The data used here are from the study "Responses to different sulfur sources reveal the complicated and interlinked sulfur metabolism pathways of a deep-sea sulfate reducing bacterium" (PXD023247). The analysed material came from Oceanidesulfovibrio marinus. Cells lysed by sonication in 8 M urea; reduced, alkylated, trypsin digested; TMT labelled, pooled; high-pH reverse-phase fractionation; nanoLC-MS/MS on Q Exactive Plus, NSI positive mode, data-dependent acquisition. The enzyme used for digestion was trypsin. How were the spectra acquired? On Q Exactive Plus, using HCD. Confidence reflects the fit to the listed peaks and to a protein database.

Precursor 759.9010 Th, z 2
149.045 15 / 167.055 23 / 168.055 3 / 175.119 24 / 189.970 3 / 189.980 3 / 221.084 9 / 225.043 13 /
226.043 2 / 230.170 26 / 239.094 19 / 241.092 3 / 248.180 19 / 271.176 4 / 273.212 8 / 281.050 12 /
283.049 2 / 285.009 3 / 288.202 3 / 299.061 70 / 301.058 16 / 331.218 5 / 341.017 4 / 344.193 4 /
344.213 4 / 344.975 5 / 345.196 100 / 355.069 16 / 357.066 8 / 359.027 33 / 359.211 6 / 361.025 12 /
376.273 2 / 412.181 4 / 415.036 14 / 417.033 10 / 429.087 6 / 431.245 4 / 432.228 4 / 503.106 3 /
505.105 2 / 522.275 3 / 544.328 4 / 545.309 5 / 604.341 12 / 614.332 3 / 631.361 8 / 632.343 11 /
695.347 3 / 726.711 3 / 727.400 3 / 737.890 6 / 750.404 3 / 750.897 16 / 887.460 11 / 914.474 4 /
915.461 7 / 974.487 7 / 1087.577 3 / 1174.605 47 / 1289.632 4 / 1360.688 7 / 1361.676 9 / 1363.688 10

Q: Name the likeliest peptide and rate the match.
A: (+229.16)-N(+0.98)SLSPGEQSTIR
Confidence: 0.99

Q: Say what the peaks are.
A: y1 +R 175.119, y2 +I 288.202, y5 +QST 604.341, y8 +PGE 887.460, y9 +S 974.487, y10 +L 1087.577, y11 +S 1174.605, b1 +(+229.16)-N(+0.98) 345.196, b2 +S 432.228, b3 +L 545.309, b4 +S 632.343, b7 +PGE 915.461, y2-17 271.176, b4-18 614.332, prec-18^2 750.897, internal-PGEQ 412.181, intact tag 230.170

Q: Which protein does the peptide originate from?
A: DUF465 domain-containing protein (DQK91_12040, A0A6P1ZIU7), residues 40 to 51.

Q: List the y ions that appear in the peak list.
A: y1, y2, y5, y8, y9, y10 and y11.

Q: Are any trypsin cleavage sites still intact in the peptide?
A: None.

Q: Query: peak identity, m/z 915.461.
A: The annotation at m/z 915.461 is b7, which stands for the first 7 residues (NSLSPGE), charge 1+.